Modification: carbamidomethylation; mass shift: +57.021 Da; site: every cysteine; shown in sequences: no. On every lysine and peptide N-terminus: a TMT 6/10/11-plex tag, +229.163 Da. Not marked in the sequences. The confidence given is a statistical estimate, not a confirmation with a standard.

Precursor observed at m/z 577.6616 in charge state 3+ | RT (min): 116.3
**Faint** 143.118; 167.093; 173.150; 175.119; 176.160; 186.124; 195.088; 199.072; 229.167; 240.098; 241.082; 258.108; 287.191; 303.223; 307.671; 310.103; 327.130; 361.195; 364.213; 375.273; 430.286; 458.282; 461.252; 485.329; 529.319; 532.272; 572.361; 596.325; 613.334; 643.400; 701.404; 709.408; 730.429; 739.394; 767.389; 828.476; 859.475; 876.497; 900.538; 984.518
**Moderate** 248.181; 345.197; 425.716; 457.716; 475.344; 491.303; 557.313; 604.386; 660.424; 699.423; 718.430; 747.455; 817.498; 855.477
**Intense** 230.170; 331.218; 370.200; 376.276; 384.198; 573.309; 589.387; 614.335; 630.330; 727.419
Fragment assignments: 230.170 -> whole tag; 240.098 -> internal QE-H2O; 258.108 -> internal QE; 303.223 -> a1; 331.218 -> b1; 376.276 -> y1; 475.344 -> y2; 529.319 -> a3; 557.313 -> b3; 572.361 -> y3-NH3; 589.387 -> y3; 596.325 -> b4-H2O; 614.335 -> b4; 643.400 -> y4-NH3; 660.424 -> y4; 699.423 -> a5; 709.408 -> b5-H2O; 727.419 -> b5; 730.429 -> y5-NH3; 747.455 -> y5; 855.477 -> b6; 859.475 -> y6-NH3; 876.497 -> y6; 984.518 -> b7
Ranking:
1. TPEGLQESANVK [0.99]
Modifications: only the fixed ones
Share of listed intensity explained: 54%
Cleavages seen: 10 of 11
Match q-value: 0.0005
Residues whose order the peaks leave open: P2-E3
Apparently also in the isolation window: DIDGHM(ox)VNLDK, 3+, precursor 577.64. Ions: 458.282 -> b2; 491.303 -> y2; 573.309 -> b3; 604.386 -> y3; 630.330 -> b4; 718.430 -> y4; 767.389 -> b5; 817.498 -> y5

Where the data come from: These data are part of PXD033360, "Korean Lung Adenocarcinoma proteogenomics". The sample was taken from Homo sapiens. Experimental condition: material: lung tissue; clinical group: never-smoker lung adenocarcinoma without EGFR or ALK alteration; extract: tryptic peptides, high-pH reversed-phase fraction, global proteome; fraction: 7. Proteins were cut into peptides with trypsin. Peptides were fragmented with HCD and the spectra were recorded on Q Exactive.